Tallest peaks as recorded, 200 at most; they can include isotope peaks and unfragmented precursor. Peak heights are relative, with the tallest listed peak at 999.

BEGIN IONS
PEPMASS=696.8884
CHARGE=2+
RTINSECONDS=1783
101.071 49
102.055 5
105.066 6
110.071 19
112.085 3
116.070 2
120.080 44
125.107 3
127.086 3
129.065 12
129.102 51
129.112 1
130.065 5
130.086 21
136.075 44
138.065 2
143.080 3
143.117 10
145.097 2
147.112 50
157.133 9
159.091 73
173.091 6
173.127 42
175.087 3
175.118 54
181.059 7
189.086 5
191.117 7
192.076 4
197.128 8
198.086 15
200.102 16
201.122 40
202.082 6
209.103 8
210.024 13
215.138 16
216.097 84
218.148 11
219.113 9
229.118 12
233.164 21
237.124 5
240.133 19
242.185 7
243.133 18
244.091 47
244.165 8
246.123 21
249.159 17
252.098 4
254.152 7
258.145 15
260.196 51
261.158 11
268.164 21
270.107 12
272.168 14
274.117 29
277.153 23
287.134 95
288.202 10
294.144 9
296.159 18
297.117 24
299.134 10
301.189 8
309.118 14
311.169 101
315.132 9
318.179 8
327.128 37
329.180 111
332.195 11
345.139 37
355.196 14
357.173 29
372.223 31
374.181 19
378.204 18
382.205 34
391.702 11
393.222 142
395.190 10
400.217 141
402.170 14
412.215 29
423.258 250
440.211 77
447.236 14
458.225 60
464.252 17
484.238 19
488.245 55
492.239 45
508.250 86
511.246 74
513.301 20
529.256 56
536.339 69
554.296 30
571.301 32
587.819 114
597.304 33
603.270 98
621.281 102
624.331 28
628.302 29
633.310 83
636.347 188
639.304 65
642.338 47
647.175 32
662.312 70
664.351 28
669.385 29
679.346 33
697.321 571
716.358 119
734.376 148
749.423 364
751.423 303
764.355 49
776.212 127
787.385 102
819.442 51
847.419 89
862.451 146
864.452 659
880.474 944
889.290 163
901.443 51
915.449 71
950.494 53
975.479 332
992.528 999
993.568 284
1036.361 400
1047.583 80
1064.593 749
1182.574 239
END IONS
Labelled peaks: [(147.11, "y1 +K"), (260.20, "y2 +L"), (423.26, "y3 +Y"), (536.34, "y4 +I"), (880.47, "y7 +ENT"), (1064.59, "y9 +AI"), (201.12, "b2 +LS"), (329.18, "b3 +Q"), (400.22, "b4 +A"), (513.30, "b5 +I"), (642.34, "b6 +E"), (129.10, "y1-18"), (130.09, "y1-17"), (242.19, "y2-18"), (587.82, "y10-18^2+"), (311.17, "b3-18"), (382.21, "b4-18"), (624.33, "b6-18"), (173.13, "a2"), (301.19, "a3"), (372.22, "a4"), (287.13, "internal SQA"), (327.13, "internal ENT-18"), (345.14, "internal ENT"), (357.17, "internal IEN"), (378.20, "internal TIY"), (458.23, "internal IENT"), (492.24, "internal NTIY"), (101.07, "immonium Q"), (102.06, "immonium E"), (136.08, "immonium Y")]
Candidate: LSQAIENTIYLK [secure, 99%]
Modified residues: none
Molecular formula: C63H105N15O20
Precursor error: -2.7 ppm
Bonds covered: 9 of 11
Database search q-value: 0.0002
Source protein: Threonine dehydratase (PPAR00522_LOCUS15171, A0A7S0YKJ5)
Location: 134-145
Measured neutral mass: 1391.762 Da
Order not shown by the fragments: L1-S2, N7-T8

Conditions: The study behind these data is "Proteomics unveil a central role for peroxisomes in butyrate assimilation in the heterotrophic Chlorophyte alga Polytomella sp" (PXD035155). Species: Polytomella sp. SAG 198.80. The sample: strain: SAG 198.80; material: cells; medium: HAP medium with acetate (1 gC/L); time: exponential growth phase. The protease here was trypsin. MS used: Q Exactive HF.